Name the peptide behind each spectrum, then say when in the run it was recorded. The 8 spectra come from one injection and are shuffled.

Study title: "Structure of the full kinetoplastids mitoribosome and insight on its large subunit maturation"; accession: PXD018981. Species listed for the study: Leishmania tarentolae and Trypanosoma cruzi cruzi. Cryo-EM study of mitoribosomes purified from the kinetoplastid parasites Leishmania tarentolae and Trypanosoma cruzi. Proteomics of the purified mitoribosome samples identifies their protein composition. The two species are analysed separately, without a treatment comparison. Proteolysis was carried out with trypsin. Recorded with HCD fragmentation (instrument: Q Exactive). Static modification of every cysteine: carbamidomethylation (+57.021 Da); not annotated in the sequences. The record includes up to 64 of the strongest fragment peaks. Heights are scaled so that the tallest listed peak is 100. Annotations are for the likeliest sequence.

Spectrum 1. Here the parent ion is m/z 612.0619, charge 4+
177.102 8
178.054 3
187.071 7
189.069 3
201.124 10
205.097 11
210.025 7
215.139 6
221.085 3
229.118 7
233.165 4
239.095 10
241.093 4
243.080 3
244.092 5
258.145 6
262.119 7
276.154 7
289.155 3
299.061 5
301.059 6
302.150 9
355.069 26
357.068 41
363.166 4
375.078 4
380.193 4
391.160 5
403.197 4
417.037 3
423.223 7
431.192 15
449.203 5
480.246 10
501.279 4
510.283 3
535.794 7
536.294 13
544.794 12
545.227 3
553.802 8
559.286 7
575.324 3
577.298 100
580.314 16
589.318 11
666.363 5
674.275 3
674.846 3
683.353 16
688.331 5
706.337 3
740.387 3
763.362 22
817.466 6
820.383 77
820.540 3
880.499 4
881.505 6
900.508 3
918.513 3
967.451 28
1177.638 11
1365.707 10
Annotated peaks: y2 +EK = 276.154; y3 +F = 423.223; y4 +G = 480.246; y5 +P = 577.298; y5(2+) = 289.155; y6 +E = 706.337; y7 +G = 763.362; y8 +G = 820.383; y9 +F = 967.451; b3 +ELH = 380.193; b4 +R = 536.294; b7 +PAL = 817.466; b8 +T = 918.513; b9(2+) +T = 510.283; b10(2+) +S = 553.802; b11 +A = 1177.638; b11(2+) = 589.318; b13 +MG = 1365.707; b13(2+) = 683.353; y2-18 = 258.145; y5-18 = 559.286; y6-18 = 688.331; b8-18 = 900.508; b9-18(2+) = 501.279; b10-18(2+) = 544.794; b11-18(2+) = 580.314; b13-17(2+) = 674.846; a2 = 215.139; int. FG-28 = 177.102; int. GE = 187.071; int. MG = 189.069; int. FG = 205.097; int. GGE = 244.092; int. FGG = 262.119; int. PGF = 302.150; int. FGGE = 391.160; int. EPGF = 431.192
Candidate peptides: {"ELHRPALTTSAMGLFGGEPGFEK": 0.99}
Recorded at 120.9 min

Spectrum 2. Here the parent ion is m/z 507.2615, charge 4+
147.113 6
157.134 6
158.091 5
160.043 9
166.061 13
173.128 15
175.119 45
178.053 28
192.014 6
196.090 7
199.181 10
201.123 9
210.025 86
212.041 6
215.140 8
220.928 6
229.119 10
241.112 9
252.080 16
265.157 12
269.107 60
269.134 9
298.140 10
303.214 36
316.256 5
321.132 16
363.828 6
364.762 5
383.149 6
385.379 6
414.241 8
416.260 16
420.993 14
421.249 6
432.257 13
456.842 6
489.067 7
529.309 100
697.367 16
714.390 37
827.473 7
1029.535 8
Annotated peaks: y1 +R = 175.119; y2 +K = 303.214; y3 +E = 432.257; y4 +P = 529.309; y4(2+) = 265.157; y6 +GQ = 714.390; y7 +L = 827.473; y7(2+) = 414.241; y9 +DS = 1029.535; b2 +MH = 269.107; b4 +GG = 383.149; y1-17 = 158.091; y6-17 = 697.367; a2 = 241.112; int. SL-28 = 173.128; int. SL = 201.123; int. LD = 229.119
Candidate peptides: {"MHGGMKELLDSLGQPEKR": 0.99}
Recorded at 103.7 min

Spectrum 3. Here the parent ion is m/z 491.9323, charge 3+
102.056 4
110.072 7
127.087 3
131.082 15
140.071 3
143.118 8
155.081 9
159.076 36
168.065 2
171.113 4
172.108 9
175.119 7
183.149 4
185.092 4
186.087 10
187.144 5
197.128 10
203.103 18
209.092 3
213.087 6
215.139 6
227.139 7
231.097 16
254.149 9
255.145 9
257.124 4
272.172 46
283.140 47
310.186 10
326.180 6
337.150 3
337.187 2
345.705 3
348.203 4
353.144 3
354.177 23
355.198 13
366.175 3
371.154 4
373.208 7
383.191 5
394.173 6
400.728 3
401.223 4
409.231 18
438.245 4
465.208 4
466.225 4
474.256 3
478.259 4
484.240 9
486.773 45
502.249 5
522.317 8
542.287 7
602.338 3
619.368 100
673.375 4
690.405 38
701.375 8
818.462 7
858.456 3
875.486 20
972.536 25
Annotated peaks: y1 +R = 175.119; y2 +P = 272.172; y3 +H = 409.231; y4 +L = 522.317; y5 +P = 619.368; y5(2+) = 310.186; y6 +A = 690.405; y6(2+) = 345.705; y7 +Q = 818.462; y8 +G = 875.486; y8(2+) = 438.245; y9 +P = 972.536; y9(2+) = 486.773; b2 +TG = 159.076; b4 +LT = 373.208; b5 +E = 502.249; y2-17 = 255.145; y5-17 = 602.338; y6-17 = 673.375; y7-17(2+) = 401.223; y8-17 = 858.456; y9-17(2+) = 478.259; y10-18(2+) = 542.287; b3-18 = 254.149; b4-18 = 355.198; b5-18 = 484.240; a2 = 131.082; a5 = 474.256; int. PG-28 = 127.087; int. GL-28 = 143.118; int. PG = 155.081; int. GL = 171.113; int. GQ = 186.087; int. LT-28 = 187.144; int. LT-18 = 197.128; int. TE-28 = 203.103; int. TE-18 = 213.087; int. LT = 215.139; int. TE = 231.097; int. GQA = 257.124; int. PGQ = 283.140; int. PLH = 348.203; int. PGQA = 354.177; imm. E = 102.056; imm. H = 110.072
Candidate peptides: {"TGLTEPGQAPLHPR": 0.99}
Recorded at 58.7 min

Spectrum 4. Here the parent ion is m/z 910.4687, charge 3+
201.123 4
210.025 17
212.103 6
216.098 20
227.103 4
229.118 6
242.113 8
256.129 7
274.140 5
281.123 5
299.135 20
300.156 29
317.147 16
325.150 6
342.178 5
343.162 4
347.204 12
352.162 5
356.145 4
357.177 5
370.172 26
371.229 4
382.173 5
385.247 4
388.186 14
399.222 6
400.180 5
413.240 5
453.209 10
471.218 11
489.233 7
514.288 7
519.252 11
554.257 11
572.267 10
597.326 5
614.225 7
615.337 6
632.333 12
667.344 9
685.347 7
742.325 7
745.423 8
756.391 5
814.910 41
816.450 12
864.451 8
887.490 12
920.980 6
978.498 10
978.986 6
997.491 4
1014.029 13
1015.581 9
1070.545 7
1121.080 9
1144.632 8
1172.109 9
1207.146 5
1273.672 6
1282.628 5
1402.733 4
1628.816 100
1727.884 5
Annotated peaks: y3 +ATR = 347.204; y5 +GD = 519.252; y6 +L = 632.333; y7 +L = 745.423; y8 +A = 816.450; y9 +A = 887.490; y10 +K = 1015.581; y11 +E = 1144.632; y12 +E = 1273.672; y13 +E = 1402.733; y15 +PE = 1628.816; y15(2+) = 814.910; y16 +V = 1727.884; y16(2+) = 864.451; y17(2+) +L = 920.980; y18(2+) +D = 978.498; y19(2+) +A = 1014.029; y20(2+) +L = 1070.545; y21(2+) +T = 1121.080; y23(2+) +AT = 1207.146; b3 +SGA = 216.098; b4 +T = 317.147; b5 +A = 388.186; b6 +T = 489.233; b4-18 = 299.135; b5-18 = 370.172; b6-18 = 471.218; b7-18 = 572.267; b8-18 = 685.347; b9-18 = 756.391; int. DL-28 = 201.123; int. PE = 227.103; int. DL = 229.118; int. TAT-18 = 256.129; int. TAT = 274.140; int. LAD = 300.156; int. PEE = 356.145; int. LGDA = 357.177; int. ADLV = 399.222; int. LADL = 413.240; int. PEEEEK = 742.325
Candidate peptides: {"SGATATTLADLVPEEEEKAALLGDATR": 0.99}
Recorded at 131.7 min

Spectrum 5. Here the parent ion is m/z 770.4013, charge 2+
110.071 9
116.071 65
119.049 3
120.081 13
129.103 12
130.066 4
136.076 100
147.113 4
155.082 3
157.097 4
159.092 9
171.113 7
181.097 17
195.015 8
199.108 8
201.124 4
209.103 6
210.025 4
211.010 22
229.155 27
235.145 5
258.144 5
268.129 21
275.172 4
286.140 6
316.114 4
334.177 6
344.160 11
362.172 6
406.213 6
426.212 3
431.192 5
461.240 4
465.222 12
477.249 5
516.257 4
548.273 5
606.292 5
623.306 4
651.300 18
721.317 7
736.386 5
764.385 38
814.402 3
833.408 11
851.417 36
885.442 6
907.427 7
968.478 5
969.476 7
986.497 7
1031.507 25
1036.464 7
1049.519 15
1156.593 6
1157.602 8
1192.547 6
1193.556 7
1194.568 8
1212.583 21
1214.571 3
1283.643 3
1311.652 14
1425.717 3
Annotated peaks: y1 +P = 116.071; y2 +L = 229.155; b2 +HA = 209.103; b5 +ANA = 465.222; b6 +W = 651.300; b7 +I = 764.385; b8 +S = 851.417; b8(2+) = 426.212; b10 +PT = 1049.519; b11 +Y = 1212.583; b12 +V = 1311.652; b8-18 = 833.408; b10-18 = 1031.507; b10-18(2+) = 516.257; b11-18 = 1194.568; a6 = 623.306; a7 = 736.386; int. PT-28 = 171.113; int. PT-18 = 181.097; int. PT = 199.108; int. IS = 201.124; int. SPT-18 = 268.129; int. SPT = 286.140; int. PTY-18 = 344.160; int. PTY = 362.172; int. PTYV = 461.240; imm. H = 110.071; imm. Y = 136.076; imm. W = 159.092
Candidate peptides: {"HAANAWISPTYVLP": 0.99}
Recorded at 130.2 min

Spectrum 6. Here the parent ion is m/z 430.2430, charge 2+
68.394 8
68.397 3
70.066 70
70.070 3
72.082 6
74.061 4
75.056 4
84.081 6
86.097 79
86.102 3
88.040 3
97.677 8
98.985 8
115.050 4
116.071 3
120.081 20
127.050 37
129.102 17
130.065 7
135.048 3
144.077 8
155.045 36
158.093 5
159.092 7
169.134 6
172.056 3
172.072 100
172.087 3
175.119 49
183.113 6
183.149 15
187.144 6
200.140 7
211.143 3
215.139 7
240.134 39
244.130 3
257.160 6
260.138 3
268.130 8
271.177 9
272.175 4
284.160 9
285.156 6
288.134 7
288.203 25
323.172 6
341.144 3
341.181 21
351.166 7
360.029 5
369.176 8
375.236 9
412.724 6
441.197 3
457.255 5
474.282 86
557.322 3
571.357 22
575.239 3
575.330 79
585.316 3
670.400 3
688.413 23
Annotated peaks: y1 +R = 175.119; y2 +L = 288.203; y3 +W = 474.282; y4 +T = 575.330; y5 +L = 688.413; b2 +GN = 172.072; b3 +L = 285.156; y1-17 = 158.093; y2-17 = 271.177; y3-17 = 457.255; y4-18 = 557.322; y5-18 = 670.400; b2-17 = 155.045; b3-17 = 268.130; b4-17 = 369.176; a2 = 144.077; a3 = 257.160; int. LT-28 = 187.144; int. LT = 215.139; int. TW-28 = 260.138; int. TW = 288.134; imm. T = 74.061; imm. L/I = 86.097; imm. W = 159.092
Candidate peptides: {"GNLTWLR": 0.99}
Recorded at 88.8 min

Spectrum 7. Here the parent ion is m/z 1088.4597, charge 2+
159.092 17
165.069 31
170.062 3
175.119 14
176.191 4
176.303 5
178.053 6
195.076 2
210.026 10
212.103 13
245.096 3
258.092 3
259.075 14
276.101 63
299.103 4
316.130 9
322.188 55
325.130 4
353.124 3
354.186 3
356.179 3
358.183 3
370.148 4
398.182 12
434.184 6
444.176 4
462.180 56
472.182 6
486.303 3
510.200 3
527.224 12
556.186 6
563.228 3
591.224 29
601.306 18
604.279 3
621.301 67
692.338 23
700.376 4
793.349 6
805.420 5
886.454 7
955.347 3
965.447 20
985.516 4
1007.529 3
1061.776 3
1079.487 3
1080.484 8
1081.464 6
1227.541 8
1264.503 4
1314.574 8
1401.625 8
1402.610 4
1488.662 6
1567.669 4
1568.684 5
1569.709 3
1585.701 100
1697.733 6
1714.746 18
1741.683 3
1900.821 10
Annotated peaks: y1 +R = 175.119; y2 +F = 322.188; y5 +PSD = 621.301; y6 +A = 692.338; y7 +L = 805.420; y8 +C = 965.447; y9 +D = 1080.484; y10 +F = 1227.541; y11 +S = 1314.574; y12 +S = 1401.625; y13 +S = 1488.662; y14 +P = 1585.701; y14(2+) = 793.349; y15 +E = 1714.746; y16 +W = 1900.821; b2 +M(+15.99)Q = 276.101; b3 +W = 462.180; b4 +E = 591.224; y5-17 = 604.279; y14-18 = 1567.669; y14-17 = 1568.684; y15-17 = 1697.733; b2-64 = 212.103; b2-18 = 258.092; b2-17 = 259.075; b3-64 = 398.182; b3-18 = 444.176; b4-64 = 527.224; a3 = 434.184; a4 = 563.228; int. WE = 316.130; imm. W = 159.092
Candidate peptides: {"M(+15.99)QWEPSSSFDCLAPSDFR": 0.99}
Recorded at 131.0 min

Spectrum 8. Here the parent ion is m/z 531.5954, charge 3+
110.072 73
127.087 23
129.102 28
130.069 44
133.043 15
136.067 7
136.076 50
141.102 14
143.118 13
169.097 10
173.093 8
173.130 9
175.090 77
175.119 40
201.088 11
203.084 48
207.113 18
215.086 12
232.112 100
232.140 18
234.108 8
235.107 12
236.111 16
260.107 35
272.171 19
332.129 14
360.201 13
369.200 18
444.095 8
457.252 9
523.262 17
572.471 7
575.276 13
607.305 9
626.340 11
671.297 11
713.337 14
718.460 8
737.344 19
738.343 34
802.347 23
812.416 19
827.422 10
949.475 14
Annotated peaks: y1 +R = 175.119; y2 +G = 232.140; y3 +H = 369.200; y5 +EK = 626.340; y6 +W = 812.416; y7 +H = 949.475; b2 +MA = 203.084; b3 +E = 332.129; a2 = 175.090; imm. H = 110.072
Candidate peptides: {"MAELQAHWEKHGR": 0.99}
Recorded at 51.7 min